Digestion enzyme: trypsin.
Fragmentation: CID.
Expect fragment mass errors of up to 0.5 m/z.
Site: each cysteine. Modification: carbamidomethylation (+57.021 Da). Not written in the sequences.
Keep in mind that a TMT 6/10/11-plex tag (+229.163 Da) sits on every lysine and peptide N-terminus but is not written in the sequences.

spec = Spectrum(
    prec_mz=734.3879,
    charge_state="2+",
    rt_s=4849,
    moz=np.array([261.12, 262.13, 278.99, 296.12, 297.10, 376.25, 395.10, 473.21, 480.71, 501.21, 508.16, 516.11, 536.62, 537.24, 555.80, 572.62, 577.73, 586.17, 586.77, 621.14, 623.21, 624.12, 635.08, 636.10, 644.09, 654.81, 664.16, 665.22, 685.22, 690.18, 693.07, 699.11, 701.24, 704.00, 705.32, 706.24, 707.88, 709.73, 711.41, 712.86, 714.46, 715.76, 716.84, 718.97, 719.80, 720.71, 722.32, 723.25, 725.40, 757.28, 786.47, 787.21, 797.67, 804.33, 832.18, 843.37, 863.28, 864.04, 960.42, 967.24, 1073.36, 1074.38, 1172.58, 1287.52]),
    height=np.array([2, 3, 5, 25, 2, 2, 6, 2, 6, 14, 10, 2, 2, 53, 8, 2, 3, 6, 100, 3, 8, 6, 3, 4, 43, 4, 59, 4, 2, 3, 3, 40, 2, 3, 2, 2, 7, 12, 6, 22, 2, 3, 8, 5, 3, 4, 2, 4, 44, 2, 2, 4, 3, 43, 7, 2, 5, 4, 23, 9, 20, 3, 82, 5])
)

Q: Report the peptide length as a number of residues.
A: Residue count: 11.

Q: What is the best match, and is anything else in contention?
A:
#1 DGVYPAQLVNY 0.99

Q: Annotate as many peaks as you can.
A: y2-17 = 278.99, y2 = 296.12, y3 = 395.10, a3 = 473.21, b3 = 501.21, y4 = 508.16, b4 = 664.16, b4+i = 665.22, y6-17 = 690.18, p-18^2 = 725.40, y7-17 = 787.21, y7 = 804.33, b7 = 960.42, y8 = 967.24, b8 = 1073.36, b8+i = 1074.38, b9 = 1172.58

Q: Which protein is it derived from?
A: Huntingtin-interacting protein 1-related protein (Hip1r, Q9JKY5), residues 1058 to 1068.

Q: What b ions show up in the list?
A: b3, b4, b7, b8 and b9.